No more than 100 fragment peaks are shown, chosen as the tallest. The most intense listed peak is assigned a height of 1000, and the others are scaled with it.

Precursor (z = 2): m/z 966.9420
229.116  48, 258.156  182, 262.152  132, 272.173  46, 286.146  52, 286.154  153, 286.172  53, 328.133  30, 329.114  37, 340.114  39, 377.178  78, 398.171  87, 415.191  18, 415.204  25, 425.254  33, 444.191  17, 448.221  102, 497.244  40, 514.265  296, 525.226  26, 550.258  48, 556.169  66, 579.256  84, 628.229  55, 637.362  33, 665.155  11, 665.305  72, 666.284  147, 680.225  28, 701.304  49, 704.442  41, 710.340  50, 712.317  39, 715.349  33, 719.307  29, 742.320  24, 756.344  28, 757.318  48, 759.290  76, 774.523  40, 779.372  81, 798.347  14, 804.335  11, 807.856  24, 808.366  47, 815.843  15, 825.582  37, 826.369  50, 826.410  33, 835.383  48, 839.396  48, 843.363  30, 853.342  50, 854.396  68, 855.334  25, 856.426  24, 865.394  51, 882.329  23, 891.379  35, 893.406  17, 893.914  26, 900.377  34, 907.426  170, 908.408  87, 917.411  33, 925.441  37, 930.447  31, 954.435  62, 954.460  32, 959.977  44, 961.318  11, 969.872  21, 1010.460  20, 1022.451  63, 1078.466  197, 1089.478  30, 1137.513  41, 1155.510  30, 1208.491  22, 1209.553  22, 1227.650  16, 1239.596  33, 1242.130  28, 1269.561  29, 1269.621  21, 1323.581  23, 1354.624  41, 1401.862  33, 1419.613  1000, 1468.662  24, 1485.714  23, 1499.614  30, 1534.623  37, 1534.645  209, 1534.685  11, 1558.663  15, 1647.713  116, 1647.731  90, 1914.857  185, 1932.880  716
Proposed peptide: VWLDPNEGNEISMAN[Deamidated]SR (0.99)
Calculated monoisotopic mass: 1931.8683 Da; Error: +0.6 ppm; Backbone bonds with an ion: 13 of 16; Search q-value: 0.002; Measured neutral mass: 1931.869 Da; Order not fixed by the main ion series: P5-E7, S16-R17
Identified fragments: 262.15 -> y2+, 377.18 -> y3+, 448.22 -> y4+, 579.26 -> y5+, 666.28 -> y6+, 779.37 -> y7+, 908.41 -> y8+, 1022.45 -> y9+, 1419.61 -> y13+, 1534.65 -> y14+, 1647.73 -> y15+, 917.41 -> y16++, 286.15 -> b2+, 514.27 -> b4+, 854.40 -> b7+, 1354.62 -> b12+, 891.38 -> y8-NH3+, 701.30 -> y13-H2O++, 815.84 -> y15-NH3++, 893.41 -> b8-H2O+, 1468.66 -> b13-NH3+, 258.16 -> a2+, 826.41 -> a7+, 1932.88 -> p+, 229.12 -> internal-LD

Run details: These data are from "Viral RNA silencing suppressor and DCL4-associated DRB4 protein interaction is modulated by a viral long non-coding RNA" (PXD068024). Sample species: Nicotiana benthamiana. Agroinfiltrated leaves; biotin 200 µM for 6 h; RIPA lysis, desalting, streptavidin bead enrichment, on-bead trypsin digestion; nanoElute 2 with timsTOF Pro 2, DDA. Anti-Flag immunoprecipitation runs on Q Exactive Plus. Sample details: material: leaf; treatment: TurboID-EYFP-p14 (bait); extract: streptavidin enrichment of biotinylated proteins; dose: 200 µM biotin; time: 40 h post-infiltration plus 6 h biotin; method: timsTOF Pro 2, DDA. Proteins were proteolysed with trypsin.